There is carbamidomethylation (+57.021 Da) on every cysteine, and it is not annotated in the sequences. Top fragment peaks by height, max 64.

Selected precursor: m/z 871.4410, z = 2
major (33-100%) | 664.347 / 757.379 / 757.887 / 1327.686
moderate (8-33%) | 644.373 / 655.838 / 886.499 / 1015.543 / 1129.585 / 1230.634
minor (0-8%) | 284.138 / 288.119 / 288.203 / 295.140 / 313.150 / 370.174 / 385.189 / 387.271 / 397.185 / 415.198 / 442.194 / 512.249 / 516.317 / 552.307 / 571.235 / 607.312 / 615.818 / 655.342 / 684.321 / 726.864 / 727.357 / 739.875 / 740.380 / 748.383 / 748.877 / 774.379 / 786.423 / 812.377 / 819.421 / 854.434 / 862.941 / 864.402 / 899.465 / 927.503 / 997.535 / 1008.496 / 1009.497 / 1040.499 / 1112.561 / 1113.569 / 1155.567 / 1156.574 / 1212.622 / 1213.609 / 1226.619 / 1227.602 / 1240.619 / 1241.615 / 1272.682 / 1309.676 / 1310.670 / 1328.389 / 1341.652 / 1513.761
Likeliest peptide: DIWPTNEEIQEVIR [secure, 99%]
Modifications: none; Calculated mass: 1740.8683 Da; Precursor mass error: -0.5 ppm; Taxon: Myxococcus xanthus; Residues whose order the peaks leave open: D1-I2, E8-I9, I13-R14
Assigned peaks:
288.203 → y2
387.271 → y3
516.317 → y4
644.373 → y5
886.499 → y7
1015.543 → y8
1129.585 → y9
1230.634 → y10
615.818 → y10^2
1327.686 → y11
664.347 → y11^2
1513.761 → y12
757.379 → y12^2
415.198 → b3
512.249 → b4
997.535 → y8-H2O
1112.561 → y9-NH3
1212.622 → y10-H2O
1213.609 → y10-NH3
607.312 → y10-NH3^2
1309.676 → y11-H2O
1310.670 → y11-NH3
655.342 → y11-H2O^2
655.838 → y11-NH3^2
748.383 → y12-H2O^2
748.877 → y12-NH3^2
397.185 → b3-H2O
284.138 → internal WP
295.140 → internal PTN-H2O
313.150 → internal PTN
385.189 → internal WPT
442.194 → internal PTNE
571.235 → internal PTNEE
684.321 → internal PTNEEI
757.887 → y12^2 iso1
1113.569 → y9-NH3 iso1

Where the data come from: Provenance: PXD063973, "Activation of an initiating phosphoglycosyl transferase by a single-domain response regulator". The sample was sourced from Myxococcus xanthus DK 1622. The sample: strain: DK1622 background; material: cells. Digestion: trypsin. Note that the data were acquired on Orbitrap Exploris 480 with HCD fragmentation.